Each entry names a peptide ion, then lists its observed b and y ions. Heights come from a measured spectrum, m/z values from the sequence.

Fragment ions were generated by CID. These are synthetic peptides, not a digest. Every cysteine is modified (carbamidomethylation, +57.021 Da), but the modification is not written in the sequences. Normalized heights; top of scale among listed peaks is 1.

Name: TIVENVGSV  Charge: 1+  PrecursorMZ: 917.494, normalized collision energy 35
361.208, 0.01 y4
443.250, 0.04 b4
475.251, 0.12 y5
557.293, 0.17 b5
604.294, 0.19 y6
656.361, 1.00 b6
703.362, 0.32 y7
713.383, 0.19 b7
800.415, 0.84 b8

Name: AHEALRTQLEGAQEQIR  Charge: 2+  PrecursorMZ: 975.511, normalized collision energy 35
338.146, 0.08 b3
409.183, 0.05 b4
416.262, 0.16 y3
454.241, 0.04 b8 2+
522.267, 0.11 b5
545.304, 0.04 y4
575.304, 0.05 b10 2+
586.307, 0.01 y10 2+
603.815, 0.04 b11 2+
636.831, 0.05 y11 2+
639.333, 0.06 b12 2+
673.363, 0.08 y5
678.368, 0.18 b6
703.363, 0.06 b13 2+
714.881, 0.06 y12 2+
744.400, 0.07 y6
767.884, 0.05 b14 2+
771.423, 0.02 y13 2+
779.416, 0.05 b7
801.421, 0.95 y7
806.942, 1.00 y14 2+
831.913, 0.11 b15 2+
871.463, 0.23 y15 2+
888.455, 0.05 b16 2+
907.474, 0.18 b8
930.464, 0.20 y8
939.993, 0.12 y16 2+
1020.559, 0.16 b9
1043.548, 0.16 y9
1149.601, 0.84 b10
1171.607, 0.18 y10
1206.623, 0.07 b11
1272.654, 0.43 y11
1277.660, 0.14 b12
1405.718, 0.08 b13
1534.761, 0.28 b14
1662.819, 0.05 b15
1775.903, 0.17 b16

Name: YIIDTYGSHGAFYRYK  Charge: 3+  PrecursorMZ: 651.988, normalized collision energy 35
277.155, 0.06 b2
593.294, 0.03 y10 2+
674.825, 0.02 y11 2+
725.349, 0.08 y12 2+
782.863, 0.21 y13 2+
839.405, 1.00 y14 2+
895.947, 0.03 y15 2+

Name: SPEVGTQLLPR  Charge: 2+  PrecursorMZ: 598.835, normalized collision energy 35
175.119, 0.03 y1
185.092, 0.05 b2
272.172, 0.83 y2
314.135, 0.28 b3
385.256, 0.48 y3
413.203, 0.28 b4
442.272, 0.02 y8 2+
470.225, 0.06 b5
498.340, 0.22 y4
506.793, 0.05 y9 2+
555.319, 0.17 y10 2+
571.272, 0.05 b6
626.398, 0.12 y5
699.331, 0.06 b7
727.446, 0.17 y6
784.468, 1.00 y7
812.415, 0.20 b8
883.536, 0.32 y8
925.499, 0.62 b9
1012.579, 0.10 y9
1022.552, 0.02 b10

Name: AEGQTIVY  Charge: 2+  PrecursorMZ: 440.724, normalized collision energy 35
182.081, 0.71 y1
201.087, 0.32 b2
495.281, 0.02 y4
680.361, 0.80 y6
699.367, 1.00 b7
809.404, 0.04 y7

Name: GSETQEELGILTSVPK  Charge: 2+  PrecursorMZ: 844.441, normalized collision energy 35
244.166, 0.11 y2
343.234, 0.11 y3
375.151, 0.03 b4
430.266, 0.16 y4
503.210, 0.05 b5
531.314, 0.40 y5
632.252, 0.08 b6
644.398, 0.71 y6
657.369, 0.01 y12 2+
707.893, 0.10 y13 2+
757.482, 0.20 y7
761.295, 0.11 b7
772.414, 0.03 y14 2+
814.503, 1.00 y8
815.930, 0.11 y15 2+
874.379, 0.35 b8
927.587, 0.36 y9
931.400, 0.11 b9
1044.484, 0.46 b10
1056.630, 0.34 y10
1157.568, 0.32 b11
1185.672, 0.43 y11
1258.616, 0.22 b12
1313.731, 0.13 y12
1345.648, 0.17 b13
1414.779, 0.05 y13
1444.717, 0.35 b14

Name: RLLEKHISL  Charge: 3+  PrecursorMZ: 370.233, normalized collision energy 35
110.071, 0.01 H immonium
132.102, 0.16 y1
219.134, 0.27 y2
256.663, 0.02 b4 2+
270.192, 0.07 b2
299.190, 0.16 y5 2+
320.711, 0.23 b5 2+
332.218, 0.25 y3
383.277, 0.11 b3
389.240, 0.14 b6 2+
445.782, 1.00 b7 2+
469.277, 0.03 y4
476.795, 0.03 y8 2+
489.298, 0.77 b8 2+
512.319, 0.20 b4
597.372, 0.04 y5
640.414, 0.05 b5
726.414, 0.01 y6

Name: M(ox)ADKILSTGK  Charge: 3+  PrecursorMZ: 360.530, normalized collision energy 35
196.611, 0.07 y4 2+
219.080, 0.07 b2
253.153, 0.15 y5 2+
305.182, 0.11 y3
309.695, 0.07 y6 2+
344.689, 0.44 b6 2+
373.742, 0.07 y7 2+
388.205, 0.07 b7 2+
392.214, 1.00 y4
431.256, 0.30 y8 2+
438.728, 0.04 b8 2+
462.202, 0.11 b4
466.774, 0.26 y9 2+
467.239, 0.11 b9 2+
505.298, 0.22 y5
575.286, 0.26 b5

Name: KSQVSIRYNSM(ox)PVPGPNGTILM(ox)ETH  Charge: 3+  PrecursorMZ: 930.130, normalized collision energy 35
533.202, 0.02 y4
564.771, 0.02 y10 2+
582.312, 0.02 b10 2+
641.808, 0.18 y12 2+
643.377, 0.03 b6
646.286, 0.04 y5
655.830, 0.06 b11 2+
704.356, 0.06 b12 2+
739.869, 0.24 y14 2+
753.890, 1.00 b13 2+
759.371, 0.02 y6
799.478, 0.02 b7
802.417, 0.02 b14 2+
813.387, 0.01 y15 2+
830.927, 0.06 b15 2+
860.418, 0.01 y7
913.924, 0.01 y17 2+
917.440, 0.02 y8
962.542, 0.02 b8
1015.510, 0.02 b19 2+
1031.483, 0.01 y9
1072.052, 0.04 b20 2+
1073.506, 0.03 y19 2+
1076.585, 0.02 b9
1128.535, 0.10 y10
1130.048, 0.06 y20 2+
1163.617, 0.02 b10
1173.564, 0.05 y21 2+
1185.557, 0.03 y11
1202.112, 0.02 b22 2+
1223.099, 0.02 y22 2+
1266.633, 0.07 b23 2+
1282.610, 0.66 y12
1287.128, 0.02 y23 2+
1310.652, 0.05 b11
1317.157, 0.10 b24 2+
1330.644, 0.10 y24 2+
1478.731, 0.04 y14
1506.773, 0.11 b13

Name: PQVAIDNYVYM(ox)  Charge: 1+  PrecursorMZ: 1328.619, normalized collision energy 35
396.224, 0.14 b4
428.185, 0.04 y3
509.308, 0.36 b5
591.248, 0.07 y4
624.335, 0.73 b6
705.291, 0.10 y5
738.378, 0.27 b7
820.318, 0.06 y6
901.441, 0.68 b8
933.402, 0.08 y7
1000.510, 0.86 b9
1004.439, 0.15 y8
1103.508, 0.07 y9
1163.573, 1.00 b10
1231.566, 0.01 y10

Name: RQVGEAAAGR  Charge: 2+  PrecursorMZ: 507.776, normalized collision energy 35
175.119, 0.33 y1
303.178, 0.13 y3
316.162, 0.13 y7 2+
356.690, 0.13 b7 2+
365.696, 0.13 y8 2+
374.215, 0.20 y4
384.235, 0.20 b3
420.720, 0.20 b9 2+
429.725, 0.73 y9 2+
441.257, 0.07 b4
445.252, 0.93 y5
570.299, 0.80 b5
574.294, 0.13 y6
631.316, 0.33 y7
641.337, 0.27 b6
712.374, 0.60 b7
730.384, 0.40 y8
783.411, 0.47 b8
840.432, 0.47 b9
858.443, 1.00 y9

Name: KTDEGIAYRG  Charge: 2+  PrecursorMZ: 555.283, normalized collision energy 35
230.150, 0.08 b2
232.140, 0.02 y2
345.177, 0.16 b3
358.185, 0.02 b7 2+
383.198, 0.03 y7 2+
395.204, 0.10 y3
439.716, 0.05 b8 2+
440.712, 0.04 y8 2+
466.241, 0.47 y4
474.219, 0.16 b4
491.235, 0.04 y9 2+
517.767, 1.00 b9 2+
531.241, 0.09 b5
579.325, 0.13 y5
636.346, 0.53 y6
644.325, 0.11 b6
715.362, 0.07 b7
765.389, 0.60 y7
878.425, 0.04 b8
880.416, 0.65 y8
981.464, 0.92 y9

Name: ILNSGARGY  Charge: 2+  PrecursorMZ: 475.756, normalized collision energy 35
182.081, 0.05 y1
227.175, 0.32 b2
239.103, 0.07 y2
341.218, 0.11 b3
356.709, 0.02 b7 2+
362.672, 0.08 y7 2+
385.219, 0.03 b8 2+
395.204, 0.04 y3
419.214, 0.04 y8 2+
428.250, 0.11 b4
466.241, 0.42 y4
523.262, 0.23 y5
556.309, 0.02 b6
610.294, 0.22 y6
712.410, 0.06 b7
724.337, 1.00 y7
769.432, 0.04 b8
837.421, 0.05 y8

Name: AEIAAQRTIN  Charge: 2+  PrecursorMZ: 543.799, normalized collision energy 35
201.087, 0.17 b2
246.145, 0.13 y2
314.171, 0.22 b3
316.180, 0.03 y5 2+
347.193, 0.07 y3
351.698, 0.02 y6 2+
385.208, 0.25 b4
421.230, 0.33 b8 2+
443.759, 0.75 y8 2+
456.245, 0.33 b5
477.772, 0.92 b9 2+
503.294, 0.57 y4
508.280, 0.53 y9 2+
584.304, 0.15 b6
631.352, 0.47 y5
702.389, 0.43 y6
740.405, 0.18 b7
773.426, 0.50 y7
841.453, 0.43 b8
886.510, 0.15 y8
954.537, 1.00 b9